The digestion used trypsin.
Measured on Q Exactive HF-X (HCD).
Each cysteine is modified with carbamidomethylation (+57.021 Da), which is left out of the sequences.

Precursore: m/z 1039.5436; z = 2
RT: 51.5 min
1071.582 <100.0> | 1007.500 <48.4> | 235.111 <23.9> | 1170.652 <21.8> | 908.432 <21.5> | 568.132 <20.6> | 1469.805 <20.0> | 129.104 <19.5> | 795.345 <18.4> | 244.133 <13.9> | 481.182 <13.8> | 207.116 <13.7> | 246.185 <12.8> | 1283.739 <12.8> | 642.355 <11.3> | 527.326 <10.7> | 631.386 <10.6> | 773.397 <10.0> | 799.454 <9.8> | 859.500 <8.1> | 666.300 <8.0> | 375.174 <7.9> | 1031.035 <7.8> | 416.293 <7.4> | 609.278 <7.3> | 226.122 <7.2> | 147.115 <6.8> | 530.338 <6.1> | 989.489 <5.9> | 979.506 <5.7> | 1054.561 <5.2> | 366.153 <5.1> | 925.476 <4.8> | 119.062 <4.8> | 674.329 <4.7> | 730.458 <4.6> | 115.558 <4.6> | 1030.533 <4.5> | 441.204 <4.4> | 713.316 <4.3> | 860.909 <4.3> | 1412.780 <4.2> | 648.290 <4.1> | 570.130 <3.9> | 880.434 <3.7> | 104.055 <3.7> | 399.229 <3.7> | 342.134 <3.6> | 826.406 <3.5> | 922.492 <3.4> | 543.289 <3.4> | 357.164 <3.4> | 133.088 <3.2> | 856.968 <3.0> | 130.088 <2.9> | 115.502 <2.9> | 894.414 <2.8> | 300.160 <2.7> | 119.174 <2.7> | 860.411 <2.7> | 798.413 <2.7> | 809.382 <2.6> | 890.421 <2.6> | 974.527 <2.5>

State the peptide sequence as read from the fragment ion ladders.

The precursor ion (m/z 1039.5436, charge 2+) has a neutral mass of 2077.073 Da.

The y series is read from the C-terminus and starts from water plus a proton (19.018):
y1 147.115: +128.097 = K
y2 246.185: +99.070 = V
y4 416.293: +170.108 = a mass that would fit A + V, or G + L/I
y5 530.338: +114.045 = N
y6 631.386: +101.048 = T
y7 730.458: +99.072 = V
y8 859.500: +129.042 = E
y9 974.527: +115.027 = D
y10 1071.582: +97.055 = P
y11 1170.652: +99.070 = V
y12 1283.739: +113.087 = L/I
y13 1412.780: +129.041 = E
y14 1469.805: +57.025 = G
Subtracting the last y ion from MH+: 608.27 = an open gap

Series: b; read from: N-terminus; start: a proton (1.007):
b2 235.111: +234.104 = a mass that would fit A + Y, or F + S, or H + P
b3 366.153: +131.042 = M
b4 481.182: +115.029 = D
b5 609.278: +128.096 = K
b6 666.300: +57.022 = G
b7 795.345: +129.045 = E
b8 908.432: +113.087 = L/I
b9 1007.500: +99.068 = V

From these steps alone: <gap 234.104>MDKGELVPDEVTN<gap 170.108>VK. I and L are not distinguished.

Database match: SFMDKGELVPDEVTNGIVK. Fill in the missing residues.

- SF: calculated 234.100, observed 234.104
- GI: calculated 170.106, observed 170.108
Whole peptide: calculated 2077.040 Da, measured 2077.073.

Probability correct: 99%
Fragment assignments:
immonium M: 104.06
y1-H2O: 129.10
y1-NH3: 130.09
y1: 147.12
a2: 207.12
b2: 235.11
internal DK: 244.13
y2: 246.19
internal GEL: 300.16
internal PDE: 342.13
b3: 366.15
internal MDK: 375.17
internal GELV: 399.23
y4: 416.29
internal VPDE: 441.20
b4: 481.18
y5: 530.34
b5: 609.28
y6: 631.39
b6-H2O: 648.29
b6: 666.30
y7: 730.46
b7: 795.35
y15 2+: 799.45
y16 2+: 856.97
y8: 859.50
b16 2+: 860.41
b16 2+ M+1: 860.91
a8: 880.43
b8-H2O: 890.42
b8: 908.43
y17 2+: 922.49
y9: 974.53
a9: 979.51
b9-H2O: 989.49
b9: 1007.50
p-H2O 2+: 1030.53
p-NH3 2+: 1031.04
y10-NH3: 1054.56
y10: 1071.58
y11: 1170.65
y12: 1283.74
y13: 1412.78
y14: 1469.81